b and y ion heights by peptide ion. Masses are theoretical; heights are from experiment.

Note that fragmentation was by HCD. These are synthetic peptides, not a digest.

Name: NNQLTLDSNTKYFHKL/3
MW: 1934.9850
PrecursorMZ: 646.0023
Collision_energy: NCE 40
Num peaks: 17
132.102 360 y(1)
229.093 609 b(2)
260.197 999 y(2)
357.152 559 b(3)
397.256 679 y(3)
470.236 110 b(4)
544.324 240 y(4)
569.306 140 y(9)++
626.820 100 y(10)++
683.362 90 y(11)++
707.388 230 y(5)
835.482 100 y(6)
936.530 140 y(7)
1050.573 60 y(8)
1137.605 140 y(9)
1252.632 180 y(10)
1365.716 90 y(11)

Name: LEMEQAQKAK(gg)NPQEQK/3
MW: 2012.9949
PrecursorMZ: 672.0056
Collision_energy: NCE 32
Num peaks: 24
147.113 120 y(1)
243.134 999 b(2)
275.171 140 y(2)
315.166 60 y(5)++
372.188 40 y(6)++
374.174 60 b(3)
404.214 100 y(3)
503.217 50 b(4)
515.255 30 b(9)++
532.273 60 y(4)
592.823 120 y(9)++
629.325 639 y(5)
656.852 50 y(10)++
692.371 360 y(11)++
693.346 80 b(11)++
743.368 360 y(6)
756.400 330 y(12)++
820.921 470 y(13)++
886.441 969 y(14)++
950.963 410 y(15)++
985.506 150 y(7)
1029.503 60 b(9)
1056.543 270 y(8)
1184.638 180 y(9)

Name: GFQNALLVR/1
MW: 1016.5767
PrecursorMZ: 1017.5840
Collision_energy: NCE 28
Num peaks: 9
175.119 999 y(1)
274.187 110 y(2)
387.271 120 y(3)
500.355 100 y(4)
518.236 490 b(5)
571.393 200 y(5)
631.320 380 b(6)
744.404 370 b(7)
843.472 290 b(8)

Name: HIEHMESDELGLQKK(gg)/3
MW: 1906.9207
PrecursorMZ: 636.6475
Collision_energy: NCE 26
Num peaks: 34
251.150 50 b(2)
259.130 20 b(4)++
261.156 110 y(1)
315.700 40 y(4)++
324.650 40 b(5)++
344.211 50 y(5)++
380.193 20 b(3)
389.171 180 b(6)++
389.251 140 y(2)
400.753 90 y(6)++
432.687 80 b(7)++
490.201 280 b(8)++
554.722 999 b(9)++
566.304 20 y(9)++
611.264 360 b(10)++
630.393 160 y(4)
639.775 350 b(11)++
648.292 40 b(5)
687.415 769 y(5)
696.317 60 b(12)++
760.346 70 b(13)++
777.335 60 b(6)
800.499 190 y(6)
824.393 50 b(14)++
829.396 20 y(13)++
885.938 50 y(14)++
929.541 60 y(7)
979.394 60 b(8)
1044.568 40 y(8)
1108.436 190 b(9)
1131.600 60 y(9)
1221.521 30 b(10)
1260.643 20 y(10)
1278.542 40 b(11)

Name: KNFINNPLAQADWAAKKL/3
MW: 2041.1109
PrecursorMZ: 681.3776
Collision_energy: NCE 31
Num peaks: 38
132.102 81 y(1)
260.197 210 y(2)
358.726 97 y(6)++
366.195 322 b(6)++
388.292 129 y(3)
390.214 48 b(3)
414.722 226 b(7)++
416.240 32 y(7)++
451.758 48 y(8)++
459.329 113 y(4)
471.264 81 b(8)++
503.298 81 b(4)
506.782 145 b(9)++
515.788 64 y(9)++
530.366 129 y(5)
551.306 129 y(10)++
570.812 16 b(10)++
606.330 32 b(11)++
617.341 97 b(5)
656.375 145 y(12)++
713.396 32 y(13)++
716.445 145 y(6)
731.383 999 b(6)
770.418 81 y(14)++
826.960 48 y(15)++
828.436 32 b(7)
831.472 177 y(7)
900.494 81 y(16)++
902.509 210 y(8)
941.520 113 b(8)
957.515 64 y(17)++
1012.557 145 b(9)
1030.568 193 y(9)
1101.605 403 y(10)
1140.616 16 b(10)
1214.689 32 y(11)
1311.742 64 y(12)
1326.680 32 b(12)

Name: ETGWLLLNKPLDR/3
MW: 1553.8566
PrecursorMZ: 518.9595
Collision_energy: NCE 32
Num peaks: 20
175.119 230 y(1)
231.098 40 b(2)
250.645 50 y(4)++
290.146 40 y(2)
314.692 50 y(5)++
371.714 180 y(6)++
403.230 50 y(3)
428.256 400 y(7)++
484.798 689 y(8)++
500.283 929 y(4)
528.298 20 b(9)++
541.340 999 y(9)++
628.378 220 y(5)
634.380 100 y(10)++
662.890 390 y(11)++
713.414 50 y(12)++
742.421 430 y(6)
855.505 350 y(7)
968.589 140 y(8)
1081.673 60 y(9)

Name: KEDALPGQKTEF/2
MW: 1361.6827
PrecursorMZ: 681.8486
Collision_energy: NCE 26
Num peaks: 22
166.086 20 y(1)
258.145 50 b(2)
295.129 20 y(2)
373.172 110 b(3)
396.177 50 y(3)
444.209 70 b(4)
524.271 100 y(4)
534.788 140 b(10)++
557.293 789 b(5)
599.309 420 b(11)++
652.330 20 y(5)
654.346 30 b(6)
709.352 50 y(6)
711.367 10 b(7)
806.404 999 y(7)
839.426 80 b(8)
919.488 80 y(8)
967.521 130 b(9)
990.525 50 y(9)
1068.568 30 b(10)
1105.552 50 y(10)
1234.595 50 y(11)

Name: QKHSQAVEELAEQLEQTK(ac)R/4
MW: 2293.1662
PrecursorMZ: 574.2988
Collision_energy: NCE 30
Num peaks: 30
175.119 100 y(1)
223.640 20 y(3)++
287.669 20 y(4)++
345.224 90 y(2)
352.190 10 y(5)++
390.212 20 b(7)++
407.879 20 b(11)+++
408.732 40 y(6)++
446.272 250 y(3)
450.893 40 b(12)+++
454.733 30 b(8)++
519.254 230 b(9)++
574.331 999 y(4)
575.796 380 b(10)++
609.310 20 b(5)
611.315 420 b(11)++
675.836 330 b(12)++
680.347 20 b(6)
703.373 719 y(5)
739.865 330 b(13)++
779.416 40 b(7)
796.407 50 b(14)++
816.457 310 y(6)
860.929 20 b(15)++
908.458 10 b(8)
944.516 60 y(7)
1037.501 50 b(9)
1073.559 20 y(8)
1150.585 20 b(10)
1221.622 20 b(11)

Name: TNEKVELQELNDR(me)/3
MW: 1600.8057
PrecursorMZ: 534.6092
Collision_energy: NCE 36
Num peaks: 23
189.135 529 y(1)
216.098 240 b(2)
266.148 40 y(4)++
304.162 120 y(2)
345.140 150 b(3)
351.177 40 b(6)++
407.719 40 b(7)++
418.204 689 y(3)
473.235 60 b(4)
531.289 829 y(4)
572.304 150 b(5)
629.344 50 y(10)++
660.331 999 y(5)
693.865 20 y(11)++
701.346 350 b(6)
750.886 10 y(12)++
788.390 280 y(6)
814.430 130 b(7)
901.474 120 y(7)
942.489 20 b(8)
1030.516 140 y(8)
1071.532 10 b(9)
1129.585 110 y(9)

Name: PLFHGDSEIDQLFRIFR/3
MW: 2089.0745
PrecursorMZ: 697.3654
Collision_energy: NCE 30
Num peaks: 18
175.119 70 y(1)
211.144 330 b(2)
322.187 20 y(2)
358.213 130 b(3)
490.295 280 y(7)++
495.271 80 b(4)
552.293 30 b(5)
604.351 40 y(9)++
667.320 30 b(6)
668.872 20 y(10)++
712.388 220 y(11)++
769.902 120 y(12)++
798.412 999 y(13)++
866.942 749 y(14)++
883.394 30 b(8)
940.476 569 y(15)++
997.018 90 y(16)++
1111.505 60 b(10)

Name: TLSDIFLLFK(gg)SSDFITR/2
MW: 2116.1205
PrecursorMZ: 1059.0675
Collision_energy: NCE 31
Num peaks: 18
175.119 50 y(1)
215.139 180 b(2)
276.167 150 y(2)
302.171 50 b(3)
417.198 360 b(4)
530.282 170 b(5)
536.319 240 y(4)
607.812 60 y(9)++
651.346 60 y(5)
677.350 210 b(6)
738.378 140 y(6)
790.435 310 b(7)
825.410 519 y(7)
1067.548 579 y(8)
1214.616 999 y(9)
1327.700 629 y(10)
1440.785 330 y(11)
1587.853 320 y(12)

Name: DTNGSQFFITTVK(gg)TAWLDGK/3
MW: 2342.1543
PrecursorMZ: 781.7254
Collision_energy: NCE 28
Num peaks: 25
204.134 320 y(2)
217.082 759 b(2)
319.161 290 y(3)
388.146 240 b(4)
432.245 320 y(4)
516.777 330 y(8)++
566.311 330 y(9)++
616.835 240 y(10)++
618.325 649 y(5)
667.359 400 y(11)++
689.362 440 y(6)
723.901 280 y(12)++
790.409 999 y(7)
797.435 420 y(13)++
870.970 380 y(14)++
934.999 390 y(15)++
978.515 539 y(16)++
1007.026 859 y(17)++
1032.547 709 y(8)
1064.047 939 y(18)++
1131.616 380 y(9)
1232.663 460 y(10)
1333.711 809 y(11)
1446.795 240 y(12)
1593.864 240 y(13)